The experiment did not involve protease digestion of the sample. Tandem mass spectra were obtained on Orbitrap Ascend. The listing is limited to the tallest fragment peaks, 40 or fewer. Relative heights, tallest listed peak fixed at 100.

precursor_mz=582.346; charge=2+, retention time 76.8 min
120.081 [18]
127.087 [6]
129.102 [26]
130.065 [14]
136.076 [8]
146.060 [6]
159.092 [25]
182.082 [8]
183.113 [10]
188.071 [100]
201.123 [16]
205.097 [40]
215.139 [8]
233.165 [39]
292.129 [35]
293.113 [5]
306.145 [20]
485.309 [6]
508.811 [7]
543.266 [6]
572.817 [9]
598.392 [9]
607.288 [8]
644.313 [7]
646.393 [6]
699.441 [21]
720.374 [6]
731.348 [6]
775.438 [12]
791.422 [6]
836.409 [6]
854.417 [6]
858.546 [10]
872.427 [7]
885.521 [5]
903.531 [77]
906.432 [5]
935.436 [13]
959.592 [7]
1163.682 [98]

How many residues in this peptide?
9 residues.

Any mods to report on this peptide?
Nope.

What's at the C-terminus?
Tryptophan, i.e. W.

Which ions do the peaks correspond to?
{"205.097": "y1+", "306.145": "y2+", "775.438": "y6+", "903.531": "y7+", "508.811": "y8++", "646.393": "b5+", "858.546": "b7+", "959.592": "b8+", "885.521": "y7-H2O+", "233.165": "a2+", "1163.682": "p+", "485.309": "KEKV internal", "120.081": "imm. F", "159.092": "imm. W"}

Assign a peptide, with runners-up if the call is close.
FIKEKVLTW
Certainty: 0.99

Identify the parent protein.
Collagen alpha-1(XII) chain (COL12A1, Q99715), residues 2409 to 2417.